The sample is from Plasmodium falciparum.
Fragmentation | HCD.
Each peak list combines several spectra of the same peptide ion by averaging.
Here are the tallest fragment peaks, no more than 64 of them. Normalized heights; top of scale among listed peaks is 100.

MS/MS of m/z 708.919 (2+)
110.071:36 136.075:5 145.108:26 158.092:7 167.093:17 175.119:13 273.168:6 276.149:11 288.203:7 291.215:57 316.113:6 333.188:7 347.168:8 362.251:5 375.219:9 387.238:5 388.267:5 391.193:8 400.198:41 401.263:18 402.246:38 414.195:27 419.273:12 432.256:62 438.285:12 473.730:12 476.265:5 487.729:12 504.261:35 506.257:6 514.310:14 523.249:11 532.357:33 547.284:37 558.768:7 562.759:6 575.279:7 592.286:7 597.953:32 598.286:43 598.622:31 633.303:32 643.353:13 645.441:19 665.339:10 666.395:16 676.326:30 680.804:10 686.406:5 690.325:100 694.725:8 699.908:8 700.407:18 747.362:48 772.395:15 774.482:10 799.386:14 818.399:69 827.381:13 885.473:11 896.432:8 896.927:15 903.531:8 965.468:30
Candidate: [iTRAQ4plex]-QLQEEIIQK[iTRAQ4plex]
Confidence in the match: 0.99
Molecular formula: C57[13C]6H109N15[15N]2O19; Cleavages seen: 7 of 8; From protein: Protein PFC0760c (PFC0760c, O77384); Location: 1300-1308; Species: Plasmodium falciparum; Residues whose order the peaks leave open: L2-Q3
Annotation:
ion	m/z
y1 +K[iTRAQ4plex]	291.215
y2 +Q	419.273
y3 +I	532.357
y4 +I	645.441
y5 +E	774.482
y6 +E	903.531
b1 +[iTRAQ4plex]-Q	273.168
b3 +LQ	514.310
b4 +E	643.353
b5 +E	772.395
b6 +I	885.473
y2-H2O	401.263
y2-NH3	402.246
parent-H2O(2+)	699.908
parent-NH3(2+)	700.407
tag ion	145.108